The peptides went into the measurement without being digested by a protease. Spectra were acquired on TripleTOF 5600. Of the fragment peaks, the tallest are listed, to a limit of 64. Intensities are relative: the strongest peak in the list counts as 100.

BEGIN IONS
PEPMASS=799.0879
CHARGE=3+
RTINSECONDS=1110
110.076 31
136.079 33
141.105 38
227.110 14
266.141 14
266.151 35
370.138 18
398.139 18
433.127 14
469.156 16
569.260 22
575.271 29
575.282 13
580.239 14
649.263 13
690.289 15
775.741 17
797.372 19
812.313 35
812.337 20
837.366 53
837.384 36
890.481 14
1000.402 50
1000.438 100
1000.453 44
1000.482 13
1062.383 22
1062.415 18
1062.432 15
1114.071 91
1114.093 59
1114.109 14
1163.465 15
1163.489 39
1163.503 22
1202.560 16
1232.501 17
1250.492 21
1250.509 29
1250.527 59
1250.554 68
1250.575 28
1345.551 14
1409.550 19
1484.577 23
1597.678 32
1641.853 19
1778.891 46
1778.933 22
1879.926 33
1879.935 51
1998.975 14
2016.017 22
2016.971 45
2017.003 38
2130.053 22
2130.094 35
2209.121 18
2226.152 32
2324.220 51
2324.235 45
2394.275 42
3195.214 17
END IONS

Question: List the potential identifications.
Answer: APPIHTHGLIREYIVEYSRSG - confident

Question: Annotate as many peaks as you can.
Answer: a2 141.105; b3 266.151; y5 569.260; y7 797.372; y17-NH3^2+ 1000.482; y19^2+ 1114.093; y10 1202.560; y14 1641.853; y15 1778.933; y16 1879.935; y17-H2O 1998.975; y17 2017.003; y18 2130.094; y19-H2O 2209.121; y20 2324.220
Probable co-eluting peptide: LSM(+15.99)SYYFDRDDVA (2+), giving y5 575.271; y7 837.366; y9 1163.489; y10 1250.527; b11 1409.550